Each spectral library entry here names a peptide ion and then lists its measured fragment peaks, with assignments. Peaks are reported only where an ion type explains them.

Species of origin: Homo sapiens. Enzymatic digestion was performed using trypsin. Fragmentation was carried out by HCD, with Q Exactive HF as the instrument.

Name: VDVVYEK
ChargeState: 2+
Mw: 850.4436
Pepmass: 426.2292
mz: [129.102, 130.086, 136.076, 147.113, 171.150, 187.108, 199.144, 215.103, 235.144, 258.144, 263.137, 265.118, 276.155, 293.112, 314.172, 439.218, 538.286, 637.354, 752.383]
intensity: [1000, 438, 546, 770, 129, 664, 197, 954, 135, 506, 158, 126, 456, 195, 543, 757, 370, 377, 444]
label: ["y1-H2O", "y1-NH3", "imm(Y)", "y1", "int(VV-CO)", "a2", "int(VV)", "b2", "int(VY-CO)", "y2-H2O", "int(VY)", "int(YE-CO)", "y2", "int(YE)", "b3", "y3", "y4", "y5", "y6"]
Reliability: 0.99

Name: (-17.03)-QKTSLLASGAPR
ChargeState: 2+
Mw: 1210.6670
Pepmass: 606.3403
mz: [175.119, 185.129, 212.139, 222.125, 240.135, 255.145, 272.172, 323.172, 341.183, 400.230, 428.217, 487.263, 513.304, 523.285, 541.294, 558.300, 597.334, 671.383, 784.473, 871.501, 972.551]
intensity: [78, 73, 70, 126, 388, 293, 139, 138, 224, 242, 131, 467, 149, 149, 75, 1000, 78, 917, 266, 347, 233]
label: ["y1", "int(LA)", "a2", "b2-H2O", "b2", "y2-NH3", "y2", "b3-H2O", "b3", "y4", "b4", "y5", "a5", "b5-H2O", "b5", "y6", "prec-H2O^2+", "y7", "y8", "y9", "y10"]
Reliability: 0.99